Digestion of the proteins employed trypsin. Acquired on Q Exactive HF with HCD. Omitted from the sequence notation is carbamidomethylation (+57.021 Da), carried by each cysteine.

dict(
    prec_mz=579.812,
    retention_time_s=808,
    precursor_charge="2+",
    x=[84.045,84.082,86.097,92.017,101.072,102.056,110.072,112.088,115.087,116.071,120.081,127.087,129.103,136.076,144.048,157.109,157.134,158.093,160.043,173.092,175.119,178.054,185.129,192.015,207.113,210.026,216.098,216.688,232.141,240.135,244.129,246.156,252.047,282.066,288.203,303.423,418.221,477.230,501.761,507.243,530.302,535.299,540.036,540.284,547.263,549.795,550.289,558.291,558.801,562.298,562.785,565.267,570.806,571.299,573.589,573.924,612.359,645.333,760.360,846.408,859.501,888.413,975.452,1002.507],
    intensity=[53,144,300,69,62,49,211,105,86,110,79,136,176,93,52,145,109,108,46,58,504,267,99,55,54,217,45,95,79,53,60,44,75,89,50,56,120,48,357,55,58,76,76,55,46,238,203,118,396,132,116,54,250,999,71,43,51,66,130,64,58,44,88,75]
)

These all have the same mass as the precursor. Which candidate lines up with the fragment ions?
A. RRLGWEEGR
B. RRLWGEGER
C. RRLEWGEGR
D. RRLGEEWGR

It is D, RRLGEEWGR. A count of matched b and y ions gives 5 for A, 4 for B, 5 for C and 8 for D.

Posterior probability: 98%
Assignments:
84.045: Imm-E-H2O
86.097: Imm-L/I
102.056: Imm-E
112.088: Imm-R-NH3
157.109: y1-H2O+
158.093: y1-NH3+
175.119: y1+
232.141: y2+
418.221: y3+
501.761: y8++
547.263: y4+
570.806: precursor-H2O++
571.299: precursor-NH3++
612.359: b5+
846.408: y7+
1002.507: y8+